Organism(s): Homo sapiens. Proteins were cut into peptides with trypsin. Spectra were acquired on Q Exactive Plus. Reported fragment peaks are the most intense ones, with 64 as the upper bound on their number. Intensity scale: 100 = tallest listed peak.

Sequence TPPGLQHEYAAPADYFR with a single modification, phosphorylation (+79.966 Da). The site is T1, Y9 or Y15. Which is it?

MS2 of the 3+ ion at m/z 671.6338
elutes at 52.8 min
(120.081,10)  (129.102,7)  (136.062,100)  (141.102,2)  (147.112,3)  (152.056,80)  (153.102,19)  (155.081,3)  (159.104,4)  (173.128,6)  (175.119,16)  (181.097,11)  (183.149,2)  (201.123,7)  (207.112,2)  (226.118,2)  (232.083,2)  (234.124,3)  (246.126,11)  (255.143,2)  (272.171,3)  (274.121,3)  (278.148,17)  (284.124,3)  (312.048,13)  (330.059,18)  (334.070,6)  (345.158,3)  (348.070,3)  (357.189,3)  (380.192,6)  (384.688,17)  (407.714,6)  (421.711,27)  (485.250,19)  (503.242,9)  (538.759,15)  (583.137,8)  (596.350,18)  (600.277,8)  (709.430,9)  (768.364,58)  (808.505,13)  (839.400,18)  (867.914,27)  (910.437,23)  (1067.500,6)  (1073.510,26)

site: T1 | peptide: T[+79.9663]PPGLQHEYAAPADYFR. Checked against y(15)^2+ at 867.914 and y(9) at 1073.510: T1 fits, no fit for Y9. Take y(6) at 768.364, y(15)^2+ at 867.914 and y(9) at 1073.510: this evidence fits T1 and not Y15.

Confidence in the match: 99%
Fragment annotation: 120.08 imm(F), 155.08 internal PG, 175.12 y(1), 181.10 b(2)-H3PO4, 278.15 b(3)-H3PO4, 284.12 internal PAD, 357.19 b(7)-H3PO4^2+, 384.69 y(6)^2+, 421.71 b(8)-H3PO4^2+, 485.25 y(3), 503.24 b(9)-H3PO4^2+, 538.76 b(10)-H3PO4^2+, 600.28 y(4), 768.36 y(6), 839.40 y(7), 867.91 y(15)^2+, 910.44 y(8), 1073.51 y(9)